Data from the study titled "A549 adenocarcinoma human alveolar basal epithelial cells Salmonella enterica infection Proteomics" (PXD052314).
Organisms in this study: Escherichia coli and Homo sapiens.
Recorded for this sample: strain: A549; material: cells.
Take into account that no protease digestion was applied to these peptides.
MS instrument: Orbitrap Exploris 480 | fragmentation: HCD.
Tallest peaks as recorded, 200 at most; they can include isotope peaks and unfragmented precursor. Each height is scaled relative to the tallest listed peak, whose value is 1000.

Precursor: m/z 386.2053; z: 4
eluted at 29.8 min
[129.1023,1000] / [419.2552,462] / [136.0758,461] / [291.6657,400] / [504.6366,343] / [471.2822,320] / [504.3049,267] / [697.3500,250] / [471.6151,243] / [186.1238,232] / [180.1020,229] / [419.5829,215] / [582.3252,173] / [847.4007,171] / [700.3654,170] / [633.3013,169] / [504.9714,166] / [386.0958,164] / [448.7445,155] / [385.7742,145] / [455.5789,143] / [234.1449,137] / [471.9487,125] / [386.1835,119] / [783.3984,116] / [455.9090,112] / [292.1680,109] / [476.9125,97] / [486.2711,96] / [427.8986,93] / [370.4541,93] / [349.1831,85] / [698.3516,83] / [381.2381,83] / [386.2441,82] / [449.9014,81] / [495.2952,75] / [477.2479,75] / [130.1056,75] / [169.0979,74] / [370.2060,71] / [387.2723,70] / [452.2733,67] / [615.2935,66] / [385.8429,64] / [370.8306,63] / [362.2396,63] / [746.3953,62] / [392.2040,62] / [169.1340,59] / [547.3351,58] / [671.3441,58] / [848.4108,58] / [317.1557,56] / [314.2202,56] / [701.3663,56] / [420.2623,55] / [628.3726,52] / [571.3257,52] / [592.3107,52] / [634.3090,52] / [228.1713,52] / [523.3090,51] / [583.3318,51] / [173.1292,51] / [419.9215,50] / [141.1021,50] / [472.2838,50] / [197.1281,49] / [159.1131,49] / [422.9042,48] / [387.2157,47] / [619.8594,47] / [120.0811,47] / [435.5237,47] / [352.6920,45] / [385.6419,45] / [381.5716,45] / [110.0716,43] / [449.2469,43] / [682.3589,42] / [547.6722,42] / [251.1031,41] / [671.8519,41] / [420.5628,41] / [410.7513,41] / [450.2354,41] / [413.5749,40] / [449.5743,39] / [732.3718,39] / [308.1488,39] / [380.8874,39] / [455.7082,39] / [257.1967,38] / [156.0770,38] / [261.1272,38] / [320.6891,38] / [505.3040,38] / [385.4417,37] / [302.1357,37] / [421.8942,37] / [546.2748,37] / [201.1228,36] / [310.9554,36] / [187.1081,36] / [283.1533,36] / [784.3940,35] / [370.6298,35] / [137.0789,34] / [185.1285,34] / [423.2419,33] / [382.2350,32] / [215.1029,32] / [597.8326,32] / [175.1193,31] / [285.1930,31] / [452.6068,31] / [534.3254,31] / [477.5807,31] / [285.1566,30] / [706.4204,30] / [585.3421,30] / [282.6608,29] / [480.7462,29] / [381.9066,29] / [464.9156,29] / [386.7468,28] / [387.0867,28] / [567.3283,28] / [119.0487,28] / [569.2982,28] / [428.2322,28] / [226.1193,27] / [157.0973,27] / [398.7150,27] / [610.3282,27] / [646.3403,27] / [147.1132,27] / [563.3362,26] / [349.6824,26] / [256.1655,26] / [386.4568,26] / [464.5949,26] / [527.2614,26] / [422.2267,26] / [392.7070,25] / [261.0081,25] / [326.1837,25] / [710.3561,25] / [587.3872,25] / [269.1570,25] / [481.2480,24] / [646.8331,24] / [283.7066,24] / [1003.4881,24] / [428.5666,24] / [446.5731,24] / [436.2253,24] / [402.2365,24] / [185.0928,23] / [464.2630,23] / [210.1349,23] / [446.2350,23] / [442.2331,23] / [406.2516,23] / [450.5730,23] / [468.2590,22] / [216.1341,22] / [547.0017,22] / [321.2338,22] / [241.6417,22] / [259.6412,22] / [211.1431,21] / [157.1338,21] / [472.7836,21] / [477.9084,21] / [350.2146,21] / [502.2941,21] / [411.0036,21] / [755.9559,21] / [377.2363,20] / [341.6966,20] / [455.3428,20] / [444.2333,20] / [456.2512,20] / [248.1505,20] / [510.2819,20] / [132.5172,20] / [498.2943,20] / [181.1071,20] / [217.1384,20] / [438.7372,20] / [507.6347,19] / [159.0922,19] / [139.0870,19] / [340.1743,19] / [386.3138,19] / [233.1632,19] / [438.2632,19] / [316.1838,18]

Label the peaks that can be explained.
mz,ion
234.1449,y2 +KS
362.2396,y3 +K
419.2552,y4 +G
210.1349,y4²⁺
582.3252,y5 +Y
291.6657,y5²⁺
697.3500,y6 +D
349.1831,y6²⁺
398.7150,y7²⁺ +V
442.2331,y8²⁺ +S
427.8986,y11³⁺ +ERL
476.9125,y12³⁺ +M[+15.9949]
261.1272,b2 +LM[+15.9949]
546.2748,b4 +ER
746.3953,b6 +LS
480.7462,b8²⁺ +VD
216.1341,y2-H2O
402.2365,y4-NH3
282.6608,y5-H2O²⁺
283.1533,y5-NH3²⁺
340.1743,y6-H2O²⁺
197.1281,b2-CH4SO
370.2060,precursor-CH4SO⁴⁺
302.1357,internal-SVD
314.2202,internal-GKK
486.2711,internal-ERLS
136.0758,Imm-Y
137.0789,Imm-Y iso1
292.1680,y5²⁺ iso1
349.6824,y6²⁺ iso1
370.4541,precursor-CH4SO⁴⁺ iso1
420.2623,y4 iso1
428.2322,y11³⁺ iso1
428.5666,y11³⁺ iso2
477.2479,y12³⁺ iso1
477.5807,y12³⁺ iso2
481.2480,b8²⁺ iso1
583.3318,y5 iso1
698.3516,y6 iso1

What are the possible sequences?
LM[+15.9949]ERLSVDYGKKS [98%]

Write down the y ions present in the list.
y2, y3, y4, y5, y6, y7, y8, y11 and y12.

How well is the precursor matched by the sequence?
We calculate m/z 386.2053, so the error is +0.1 ppm.

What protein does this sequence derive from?
Tubulin alpha-1A chain (TUBA1A, Q71U36, Homo sapiens), residues 153 to 165; the same sequence is also encoded elsewhere (other genes: 4).

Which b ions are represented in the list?
b2, b4, b6 and b8.